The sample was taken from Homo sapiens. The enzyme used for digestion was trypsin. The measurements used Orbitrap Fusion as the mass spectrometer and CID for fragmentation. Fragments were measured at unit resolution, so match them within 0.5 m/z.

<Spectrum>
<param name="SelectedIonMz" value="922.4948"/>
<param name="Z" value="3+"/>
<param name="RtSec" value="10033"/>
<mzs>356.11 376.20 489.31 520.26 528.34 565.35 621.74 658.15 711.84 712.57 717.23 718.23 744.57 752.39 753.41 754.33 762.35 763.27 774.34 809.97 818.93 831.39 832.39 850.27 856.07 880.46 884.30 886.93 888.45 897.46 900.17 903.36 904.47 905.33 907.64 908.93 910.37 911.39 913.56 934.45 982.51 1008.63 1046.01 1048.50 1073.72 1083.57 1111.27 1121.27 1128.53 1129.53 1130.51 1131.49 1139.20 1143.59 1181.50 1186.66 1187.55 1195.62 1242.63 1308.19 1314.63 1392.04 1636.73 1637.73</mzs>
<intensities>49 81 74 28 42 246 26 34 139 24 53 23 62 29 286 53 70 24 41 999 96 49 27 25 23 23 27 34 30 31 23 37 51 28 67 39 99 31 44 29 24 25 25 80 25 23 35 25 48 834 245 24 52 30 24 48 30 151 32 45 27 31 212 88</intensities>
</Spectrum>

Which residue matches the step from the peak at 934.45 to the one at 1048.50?
Taking the difference yields 114.05, in agreement with asparagine (N), residue mass 114.04.

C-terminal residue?
Lysine, K.

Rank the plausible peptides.
(+229.16)-VVYDLDNPNYTIPEEGDILK(+229.16) (prob. 99%)

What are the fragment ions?
m/z 376.20: y1
m/z 489.31: y2
m/z 565.35: y8^2
m/z 621.74: y9^2
m/z 711.84: b10^2
m/z 753.41: b11-18^2
m/z 762.35: b11^2
m/z 774.34: y5
m/z 809.97: b12-18^2
m/z 818.93: b12^2
m/z 934.45: b6
m/z 1048.50: b7
m/z 1128.53: b8-17
m/z 1129.53: y8
m/z 1130.51: y8 13C
m/z 1186.66: b19-18^2
m/z 1195.62: b19^2
m/z 1242.63: y9
m/z 1636.73: b12
m/z 1637.73: b12 13C

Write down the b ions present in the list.
b6, b7, b10, b11, b12 and b19.